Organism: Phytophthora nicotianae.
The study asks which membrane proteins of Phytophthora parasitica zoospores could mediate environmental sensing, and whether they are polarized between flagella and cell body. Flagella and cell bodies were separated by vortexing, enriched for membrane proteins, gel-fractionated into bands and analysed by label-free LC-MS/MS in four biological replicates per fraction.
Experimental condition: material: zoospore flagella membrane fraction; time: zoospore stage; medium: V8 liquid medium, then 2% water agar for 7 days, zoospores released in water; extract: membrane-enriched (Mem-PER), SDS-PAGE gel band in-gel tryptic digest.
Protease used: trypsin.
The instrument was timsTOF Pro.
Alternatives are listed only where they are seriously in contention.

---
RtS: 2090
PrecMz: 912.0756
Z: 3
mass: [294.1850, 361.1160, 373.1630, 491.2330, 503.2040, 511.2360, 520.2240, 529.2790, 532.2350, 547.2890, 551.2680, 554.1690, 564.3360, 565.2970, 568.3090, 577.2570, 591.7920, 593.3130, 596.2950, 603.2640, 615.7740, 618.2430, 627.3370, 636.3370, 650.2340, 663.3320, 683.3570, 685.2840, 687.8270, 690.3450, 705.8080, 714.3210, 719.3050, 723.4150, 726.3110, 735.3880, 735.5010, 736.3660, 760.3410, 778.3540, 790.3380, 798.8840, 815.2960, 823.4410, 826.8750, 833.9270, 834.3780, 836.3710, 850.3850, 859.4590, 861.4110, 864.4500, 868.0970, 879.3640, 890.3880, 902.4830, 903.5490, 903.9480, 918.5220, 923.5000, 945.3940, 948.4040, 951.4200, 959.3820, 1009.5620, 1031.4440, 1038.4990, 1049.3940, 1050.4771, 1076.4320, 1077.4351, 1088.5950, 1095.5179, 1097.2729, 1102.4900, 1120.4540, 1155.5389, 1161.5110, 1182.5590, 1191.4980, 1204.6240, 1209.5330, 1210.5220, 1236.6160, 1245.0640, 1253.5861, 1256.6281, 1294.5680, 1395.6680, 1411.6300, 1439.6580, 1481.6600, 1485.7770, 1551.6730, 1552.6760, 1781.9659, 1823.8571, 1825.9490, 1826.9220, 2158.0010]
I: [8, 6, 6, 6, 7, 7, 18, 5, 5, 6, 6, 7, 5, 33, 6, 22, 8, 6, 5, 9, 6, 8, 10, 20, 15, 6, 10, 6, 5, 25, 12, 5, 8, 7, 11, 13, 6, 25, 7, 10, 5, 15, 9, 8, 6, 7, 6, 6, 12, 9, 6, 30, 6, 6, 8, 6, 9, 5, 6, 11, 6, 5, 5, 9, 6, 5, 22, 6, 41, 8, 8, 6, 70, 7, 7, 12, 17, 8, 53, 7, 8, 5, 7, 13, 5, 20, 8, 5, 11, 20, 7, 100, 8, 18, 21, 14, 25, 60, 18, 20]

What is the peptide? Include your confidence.
DLYGQIC(cam)TVC(cam)EAAASGC(pam)EVAPSSFK
ID confidence: probable

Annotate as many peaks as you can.
294.1850 (y_2) | 361.1160 (internal-C(cam)EA) | 511.2360 (y_9-NH3²⁺) | 547.2890 (y_5-H2O) | 565.2970 (y_5) | 577.2570 (b_5) | 636.3370 (y_6) | 690.3450 (b_6) | 850.3850 (b_7) | 864.4500 (y_8) | 951.4200 (b_8) | 1038.4990 (y_9) | 1050.4771 (b_9) | 1095.5179 (y_10) | 1182.5590 (y_11) | 1210.5220 (b_10) | 1245.0640 (y_23-NH3²⁺) | 1253.5861 (y_12) | 1395.6680 (y_14) | 1481.6600 (b_13) | 1552.6760 (b_14) | 2158.0010 (y_20)